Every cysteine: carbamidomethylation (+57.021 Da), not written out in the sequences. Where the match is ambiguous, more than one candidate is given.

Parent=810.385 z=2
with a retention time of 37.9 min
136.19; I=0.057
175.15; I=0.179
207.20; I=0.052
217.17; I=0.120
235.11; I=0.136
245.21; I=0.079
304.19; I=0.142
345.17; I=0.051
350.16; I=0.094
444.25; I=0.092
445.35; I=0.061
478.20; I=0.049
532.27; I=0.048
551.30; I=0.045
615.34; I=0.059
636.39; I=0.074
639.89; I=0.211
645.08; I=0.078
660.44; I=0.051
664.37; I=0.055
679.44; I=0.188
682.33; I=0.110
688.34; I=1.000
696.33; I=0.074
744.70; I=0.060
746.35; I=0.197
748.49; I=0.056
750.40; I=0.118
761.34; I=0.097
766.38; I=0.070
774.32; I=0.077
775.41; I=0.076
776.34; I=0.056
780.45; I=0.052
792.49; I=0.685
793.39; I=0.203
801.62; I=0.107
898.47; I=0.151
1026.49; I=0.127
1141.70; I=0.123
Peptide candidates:
  MLPHDQHTQVEER (high)
Modified residues: none | Calculated monoisotopic mass: 1618.7522 Da | Explained intensity: 49% | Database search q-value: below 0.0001
Annotation: 175.15 [y1]; 304.19 [y2]; 532.27 [y4]; 660.44 [y5]; 761.34 [y6]; 898.47 [y7]; 1026.49 [y8]; 1141.70 [y9]; 639.89 [y10++]; 688.34 [y11++]; 245.21 [b2]; 679.44 [y11-H2O++]; 217.17 [a2]; 801.62 [parent-H2O++]

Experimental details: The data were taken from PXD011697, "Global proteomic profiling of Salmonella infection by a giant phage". The origin of the sample is Salmonella phage SPN3US. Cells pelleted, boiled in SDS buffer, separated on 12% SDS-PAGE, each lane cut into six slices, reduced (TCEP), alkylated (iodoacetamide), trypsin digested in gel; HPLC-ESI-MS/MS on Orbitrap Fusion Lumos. Experimental condition: material: cells; medium: M9CA medium with glucose. Digestion of the proteins employed trypsin. Spectra from Orbitrap Fusion Lumos. Expect fragment mass errors of up to 0.5 m/z.